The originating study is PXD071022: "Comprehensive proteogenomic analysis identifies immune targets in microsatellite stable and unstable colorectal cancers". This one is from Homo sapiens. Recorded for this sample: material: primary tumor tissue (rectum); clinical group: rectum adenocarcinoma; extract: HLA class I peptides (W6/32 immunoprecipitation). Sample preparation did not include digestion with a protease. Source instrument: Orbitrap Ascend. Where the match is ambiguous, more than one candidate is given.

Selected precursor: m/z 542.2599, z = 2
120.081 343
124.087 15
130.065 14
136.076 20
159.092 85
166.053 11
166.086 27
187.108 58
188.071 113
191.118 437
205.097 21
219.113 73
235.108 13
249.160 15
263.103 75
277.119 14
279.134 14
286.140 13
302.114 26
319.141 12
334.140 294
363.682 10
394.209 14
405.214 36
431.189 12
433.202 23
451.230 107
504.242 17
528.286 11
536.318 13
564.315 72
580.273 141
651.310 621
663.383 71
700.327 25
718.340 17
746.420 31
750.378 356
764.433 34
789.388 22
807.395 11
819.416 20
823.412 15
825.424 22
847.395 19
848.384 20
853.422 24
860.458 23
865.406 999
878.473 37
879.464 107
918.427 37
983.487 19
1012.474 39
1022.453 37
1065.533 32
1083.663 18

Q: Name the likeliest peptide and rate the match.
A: AFDVAEREF
How sure: secure

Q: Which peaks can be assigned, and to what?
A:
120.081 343 immonium F
124.087 15 none
130.065 14 none
136.076 20 none
159.092 85 none
166.053 11 none
166.086 27 y(1)
187.108 58 none
188.071 113 none
191.118 437 a(2)
205.097 21 none
219.113 73 b(2)
235.108 13 int. FD-CO
249.160 15 none
263.103 75 int. FD
277.119 14 y(2)-H2O
279.134 14 none
286.140 13 int. DVA
302.114 26 none
319.141 12 none
334.140 294 b(3)
363.682 10 none
394.209 14 none
405.214 36 none
431.189 12 none
433.202 23 none
451.230 107 y(3)
504.242 17 b(5)
528.286 11 none
536.318 13 none
564.315 72 none
580.273 141 y(4)
651.310 621 y(5)
663.383 71 none
700.327 25 none
718.340 17 none
746.420 31 none
750.378 356 y(6)
764.433 34 none
789.388 22 b(7)
807.395 11 none
819.416 20 none
823.412 15 none
825.424 22 none
847.395 19 y(7)-H2O
848.384 20 y(7)-NH3
853.422 24 none
860.458 23 none
865.406 999 y(7)
878.473 37 none
879.464 107 none
918.427 37 b(8)
983.487 19 none
1012.474 39 y(8)
1022.453 37 none
1065.533 32 none
1083.663 18 none

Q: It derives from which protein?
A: [F-actin]-monooxygenase MICAL2 (MICAL2, O94851), residues 580 to 588.

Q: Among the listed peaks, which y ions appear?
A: y1, y3, y4, y5, y6, y7 and y8.